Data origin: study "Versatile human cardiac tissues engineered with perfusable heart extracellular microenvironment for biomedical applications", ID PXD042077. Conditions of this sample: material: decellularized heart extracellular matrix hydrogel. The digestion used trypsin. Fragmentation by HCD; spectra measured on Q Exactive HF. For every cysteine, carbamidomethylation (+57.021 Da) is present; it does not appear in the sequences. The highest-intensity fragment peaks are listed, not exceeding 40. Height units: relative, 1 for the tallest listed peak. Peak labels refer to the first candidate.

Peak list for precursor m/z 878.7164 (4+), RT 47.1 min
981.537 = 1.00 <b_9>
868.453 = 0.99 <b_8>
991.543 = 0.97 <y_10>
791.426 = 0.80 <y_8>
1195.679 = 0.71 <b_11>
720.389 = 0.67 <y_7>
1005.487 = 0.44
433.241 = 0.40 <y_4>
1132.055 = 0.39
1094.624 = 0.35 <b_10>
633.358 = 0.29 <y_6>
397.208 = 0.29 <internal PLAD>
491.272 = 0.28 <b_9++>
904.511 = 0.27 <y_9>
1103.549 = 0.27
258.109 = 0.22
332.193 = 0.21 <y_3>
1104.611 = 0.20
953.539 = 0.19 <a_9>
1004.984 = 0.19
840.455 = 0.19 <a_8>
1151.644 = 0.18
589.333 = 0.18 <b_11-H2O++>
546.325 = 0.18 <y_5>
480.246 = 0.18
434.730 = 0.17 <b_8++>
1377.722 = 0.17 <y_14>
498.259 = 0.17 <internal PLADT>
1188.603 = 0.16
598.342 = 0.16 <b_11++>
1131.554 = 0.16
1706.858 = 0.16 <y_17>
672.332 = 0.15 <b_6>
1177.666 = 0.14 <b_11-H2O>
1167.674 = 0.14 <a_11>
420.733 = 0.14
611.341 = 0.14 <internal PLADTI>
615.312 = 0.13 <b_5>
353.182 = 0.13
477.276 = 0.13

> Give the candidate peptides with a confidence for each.
SLREEGPVILTPLADTIAEEGDTISLASSITNAK [0.99]

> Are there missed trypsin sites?
missed=1; after R3.

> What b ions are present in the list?
b5, b6, b8, b9, b10 and b11.

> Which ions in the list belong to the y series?
y3, y4, y5, y6, y7, y8, y9, y10, y14 and y17.